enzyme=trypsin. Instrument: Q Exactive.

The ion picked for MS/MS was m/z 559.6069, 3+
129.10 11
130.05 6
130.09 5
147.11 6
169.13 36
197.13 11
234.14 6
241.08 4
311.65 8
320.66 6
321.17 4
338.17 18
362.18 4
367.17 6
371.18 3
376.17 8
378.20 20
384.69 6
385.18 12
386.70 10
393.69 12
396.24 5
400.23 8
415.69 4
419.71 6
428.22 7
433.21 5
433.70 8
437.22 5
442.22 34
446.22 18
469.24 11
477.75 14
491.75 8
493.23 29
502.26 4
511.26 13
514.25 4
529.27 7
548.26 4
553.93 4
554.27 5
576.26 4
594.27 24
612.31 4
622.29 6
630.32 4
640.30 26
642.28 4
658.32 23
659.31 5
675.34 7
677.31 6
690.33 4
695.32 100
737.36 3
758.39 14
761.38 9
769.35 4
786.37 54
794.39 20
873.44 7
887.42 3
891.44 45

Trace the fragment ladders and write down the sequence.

Precursor m/z = 559.6069, charge = 3+, neutral mass = 1675.799 Da.

y-ion ladder, read starting at the C-terminus, from H2O plus a proton (19.018):
y1 147.11: +128.09 = K
y2 234.14: +87.03 = S
y3 321.17: +87.03 = S
y4 378.20: +57.03 = G
y5 493.23: +115.03 = perhaps D
y6 594.27: +101.04 = T
y7 695.32: +101.05 = T
y8 794.39: +99.07 = V
y9 891.44: +97.05 = P
The last y ion falls 785.37 short of MH+, which corresponds to a stretch of undetermined residues

b fragments, read from the N-terminus, starting with one proton (1.007):
b 400.23: +399.22 = a stretch of undetermined residues
b 529.27: +129.04 = E
b 658.32: +129.05 = E
b 786.37: +128.05 = Q

Sequence with mass gaps: (399.22 Da)EEQPVTT(115.03 Da)GSSK.

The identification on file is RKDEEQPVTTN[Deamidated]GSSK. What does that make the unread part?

399.22 = RKD (calculated 399.223)
115.03 = N[Deamidated] (calculated 115.027)
Total: 1675.801 Da calculated, 1675.799 Da from the precursor.

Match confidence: 0.99
Assigned peaks: 129.10 is y1-18, 130.09 is y1-17, 147.11 is y1, 169.13 is int PV-28, 197.13 is int PV, 234.14 is y2, 320.66 is b5-18^2+, 321.17 is y3, 378.20 is y4, 384.69 is b6-18^2+, 385.18 is b6-17^2+, 393.69 is b6^2+, 400.23 is b3, 433.21 is b7-18^2+, 433.70 is b7-17^2+, 437.22 is y9-18^2+, 442.22 is b7^2+, 446.22 is y9^2+, 491.75 is b8^2+, 493.23 is y5, 511.26 is b4-18, 529.27 is b4, 553.93 is precursor-17^3+, 554.27 is precursor-17^3+ M+1, 576.26 is y6-18, 594.27 is y6, 630.32 is a5, 640.30 is b5-18, 658.32 is b5, 677.31 is y7-18, 695.32 is y7, 769.35 is b6-17, 786.37 is b6, 794.39 is y8, 873.44 is y9-18, 891.44 is y9